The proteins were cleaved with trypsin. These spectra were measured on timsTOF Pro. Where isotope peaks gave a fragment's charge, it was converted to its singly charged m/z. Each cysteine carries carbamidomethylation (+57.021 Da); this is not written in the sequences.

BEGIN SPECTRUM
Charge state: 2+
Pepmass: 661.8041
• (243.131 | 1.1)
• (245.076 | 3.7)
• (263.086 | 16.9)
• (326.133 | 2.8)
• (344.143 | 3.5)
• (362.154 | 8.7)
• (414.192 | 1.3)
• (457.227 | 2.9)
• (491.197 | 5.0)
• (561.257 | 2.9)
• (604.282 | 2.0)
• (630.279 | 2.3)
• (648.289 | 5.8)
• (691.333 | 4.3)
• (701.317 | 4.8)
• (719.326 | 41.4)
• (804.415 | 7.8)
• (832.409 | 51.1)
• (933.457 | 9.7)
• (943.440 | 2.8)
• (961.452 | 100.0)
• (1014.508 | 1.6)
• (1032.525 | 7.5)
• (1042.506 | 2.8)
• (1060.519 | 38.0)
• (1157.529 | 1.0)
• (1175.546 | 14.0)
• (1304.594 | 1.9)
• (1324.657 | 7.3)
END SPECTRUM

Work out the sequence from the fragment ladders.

With m/z 661.8041 and charge 2+, the precursor has a neutral mass of 1321.594 Da.

Series: y; read from: C-terminus; start: water plus a proton (19.018):
y2 263.086: +244.068 = a gap that could be D + E
y3 362.154: +99.068 = V
y4 491.197: +129.043 = E
y5 604.282: +113.085 = L/I
Beyond the last y ion, up to the whole peptide (MH+): 718.32 = residues not identified by this step

With a proton (1.007) as the starting point, the b ladder from the N-terminus reads:
b? 414.192: +413.185 = residues not identified by this step
b? 561.257: +147.065 = F
b? 648.289: +87.032 = S
b? 719.326: +71.037 = A
b? 832.409: +113.083 = L/I
b? 961.452: +129.043 = E
b? 1060.519: +99.067 = V
b? 1175.546: +115.027 = D
Last b -> MH+ - H2O (whole peptide): 129.04 = E

So far the sequence reads <413.185>FSALEVDE, with masses in place of the unread parts. L stands for leucine or isoleucine, which have the same mass.

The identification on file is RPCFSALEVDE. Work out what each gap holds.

Gap 413.185 -> RPC(cam) (413.185)
Calculated mass 1321.597 Da; observed 1321.594 Da.

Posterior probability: 99%
Peak annotations: 243.13: int LE, 245.08: y2-H2O, 263.09: y2, 344.14: y3-H2O, 362.15: y3, 414.19: b3, 457.23: int LEVD, 491.20: y4, 561.26: b4, 604.28: y5, 630.28: b5-H2O, 648.29: b5, 691.33: a6, 701.32: b6-H2O, 719.33: b6, 804.42: a7, 832.41: b7, 933.46: a8, 943.44: b8-H2O, 961.45: b8, 1032.53: a9, 1042.51: b9-H2O, 1060.52: b9, 1157.53: b10-H2O, 1175.55: b10